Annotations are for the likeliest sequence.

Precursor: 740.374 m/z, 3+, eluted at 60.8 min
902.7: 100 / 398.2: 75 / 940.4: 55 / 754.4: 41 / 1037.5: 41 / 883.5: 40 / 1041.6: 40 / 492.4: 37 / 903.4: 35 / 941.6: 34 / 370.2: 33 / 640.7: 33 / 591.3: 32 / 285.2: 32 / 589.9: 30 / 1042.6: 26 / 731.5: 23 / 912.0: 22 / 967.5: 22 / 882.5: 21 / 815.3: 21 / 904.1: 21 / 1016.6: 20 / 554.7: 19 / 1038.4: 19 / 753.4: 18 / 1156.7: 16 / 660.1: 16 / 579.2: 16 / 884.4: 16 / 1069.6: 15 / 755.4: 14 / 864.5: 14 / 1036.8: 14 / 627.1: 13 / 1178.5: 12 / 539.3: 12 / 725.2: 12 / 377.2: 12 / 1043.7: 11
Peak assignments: 377.2 [y3], 492.4 [y4], 591.3 [y5], 754.4 [y6], 883.5 [y7], 940.4 [y8], 1041.6 [y9], 285.2 [b3], 398.2 [b4], 554.7 [b12^2], 1178.5 [b13], 589.9 [b13^2], 640.7 [b14^2], 815.3 [b17^2], 864.5 [b18^2], 1037.5 [b21^2], 660.1 [b15-18^2], 755.4 [y6 M+1], 884.4 [y7 M+1], 941.6 [y8 M+1], 1042.6 [y9 M+1]
Likeliest peptide: VANLPAGEGLNAATGEYVDMVK, 90%
Mods: none
Molecular formula: C96H155N25O33S
Calculated monoisotopic mass: 2218.0940 Da
Cleavages seen: 11 of 21
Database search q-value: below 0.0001
Precursor neutral mass: 2218.100 Da
Residues whose order the peaks leave open: V1-N3, P5-A12, M20-V21

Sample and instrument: The biological material was derived from Cutibacterium granulosum DSM 20700. Enzyme: trypsin. Instrument and fragmentation method: Orbitrap Fusion Lumos, CID. The fragment scans are low resolution (about ±0.5 m/z).